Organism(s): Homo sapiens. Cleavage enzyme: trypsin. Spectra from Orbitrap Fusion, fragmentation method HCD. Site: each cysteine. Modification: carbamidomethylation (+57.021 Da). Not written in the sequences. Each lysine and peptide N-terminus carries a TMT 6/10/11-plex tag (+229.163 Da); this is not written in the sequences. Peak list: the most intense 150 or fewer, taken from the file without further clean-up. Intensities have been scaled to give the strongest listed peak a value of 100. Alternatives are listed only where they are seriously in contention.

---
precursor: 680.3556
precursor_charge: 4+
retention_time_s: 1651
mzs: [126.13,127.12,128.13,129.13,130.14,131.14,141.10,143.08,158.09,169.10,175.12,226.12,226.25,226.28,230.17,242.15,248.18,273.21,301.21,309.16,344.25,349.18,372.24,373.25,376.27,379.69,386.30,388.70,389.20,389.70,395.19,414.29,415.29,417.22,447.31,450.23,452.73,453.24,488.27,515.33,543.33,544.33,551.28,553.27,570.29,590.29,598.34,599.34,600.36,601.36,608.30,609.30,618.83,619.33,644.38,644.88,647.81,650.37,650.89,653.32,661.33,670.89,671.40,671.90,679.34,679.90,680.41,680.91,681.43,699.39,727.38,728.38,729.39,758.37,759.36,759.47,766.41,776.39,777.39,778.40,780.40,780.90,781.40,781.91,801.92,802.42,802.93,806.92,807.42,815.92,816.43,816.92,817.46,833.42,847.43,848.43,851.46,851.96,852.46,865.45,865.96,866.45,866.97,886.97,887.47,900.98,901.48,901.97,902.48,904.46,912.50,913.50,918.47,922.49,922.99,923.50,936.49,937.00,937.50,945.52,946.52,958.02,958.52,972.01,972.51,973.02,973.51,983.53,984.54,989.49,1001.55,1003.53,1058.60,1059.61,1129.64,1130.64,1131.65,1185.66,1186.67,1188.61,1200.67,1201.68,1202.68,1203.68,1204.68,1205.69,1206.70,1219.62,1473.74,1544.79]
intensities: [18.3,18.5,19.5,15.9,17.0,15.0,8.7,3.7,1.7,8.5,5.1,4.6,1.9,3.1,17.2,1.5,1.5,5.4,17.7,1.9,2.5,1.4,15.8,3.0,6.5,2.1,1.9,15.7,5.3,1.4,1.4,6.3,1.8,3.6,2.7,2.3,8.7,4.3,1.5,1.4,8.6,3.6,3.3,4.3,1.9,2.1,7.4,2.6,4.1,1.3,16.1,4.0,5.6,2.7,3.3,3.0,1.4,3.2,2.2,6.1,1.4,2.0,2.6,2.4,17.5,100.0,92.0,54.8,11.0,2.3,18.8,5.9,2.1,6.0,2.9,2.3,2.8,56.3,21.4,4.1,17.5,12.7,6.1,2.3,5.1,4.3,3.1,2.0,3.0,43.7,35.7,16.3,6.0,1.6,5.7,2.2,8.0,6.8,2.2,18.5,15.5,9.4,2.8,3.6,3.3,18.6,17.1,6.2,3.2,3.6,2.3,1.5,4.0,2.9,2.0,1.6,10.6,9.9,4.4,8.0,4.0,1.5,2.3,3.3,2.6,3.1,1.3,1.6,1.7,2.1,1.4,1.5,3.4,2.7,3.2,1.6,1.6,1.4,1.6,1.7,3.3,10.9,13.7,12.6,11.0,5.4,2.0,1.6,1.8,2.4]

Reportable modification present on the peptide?
No, there is none to report.

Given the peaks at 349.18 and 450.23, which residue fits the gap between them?
Measured gap 101.05 versus residue mass 101.05: a match to threonine (T).

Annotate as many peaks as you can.
tag reporter: 126.13
tag reporter: 127.12
tag reporter: 128.13
tag reporter: 129.13
tag reporter: 130.14
tag reporter: 131.14
int(AP-CO): 141.10
int(AA): 143.08
y1-NH3: 158.09
int(AP): 169.10
y1: 175.12
int(PQ): 226.12
tag ion: 230.17
int(AVA): 242.15
a1: 273.21
b1: 301.21
a2: 344.25
y3: 349.18
b2: 372.24
b2 iso1: 373.25
y8-H2O 2+: 379.69
y8 2+: 388.70
y8 2+ iso1: 389.20
y8 2+ iso2: 389.70
int(PPEA): 395.19
y4: 450.23
y5: 551.28
y6-H2O: 590.29
b4: 598.34
b4 iso1: 599.34
y6: 608.30
y6 iso1: 609.30
b9 2+: 618.83
b9 2+ iso1: 619.33
y7-H2O: 661.33
a5: 699.39
b5: 727.38
b5 iso1: 728.38
b5 iso2: 729.39
y8-H2O: 758.37
y8: 776.39
y8 iso1: 777.39
b12 2+: 780.40
b12 2+ iso1: 780.90
b12 2+ iso2: 781.40
b12 2+ iso3: 781.91
b13-H2O 2+: 806.92
b13-NH3 2+: 807.42
b13 2+: 815.92
b13 2+ iso1: 816.43
b13 2+ iso2: 816.92
y9: 847.43
y9 iso1: 848.43
b14 2+: 865.45
b14 2+ iso1: 865.96
b14 2+ iso2: 866.45
b15 2+: 900.98
b15 2+ iso1: 901.48
b15 2+ iso2: 901.97
b15 2+ iso3: 902.48
y10: 918.47
b16 2+: 936.49
b16 2+ iso1: 937.00
b16 2+ iso2: 937.50
b17 2+: 972.01
b17 2+ iso1: 972.51
b17 2+ iso2: 973.02
b17 2+ iso3: 973.51
y11: 989.49
b9-NH3: 1219.62

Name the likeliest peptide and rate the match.
1. AAPEEPQQRPPEAVAAAPAGTTSSR	0.99

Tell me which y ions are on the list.
y1, y3, y4, y5, y6, y8, y9, y10 and y11.

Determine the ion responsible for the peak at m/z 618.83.
The peak at m/z 618.83 belongs to b9 2+, i.e. the first 9 residues (AAPEEPQQR), charge 2+.

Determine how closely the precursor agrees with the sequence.
Referenced to the computed m/z of 680.3557, the error is -0.1 ppm.

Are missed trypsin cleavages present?
No site was missed.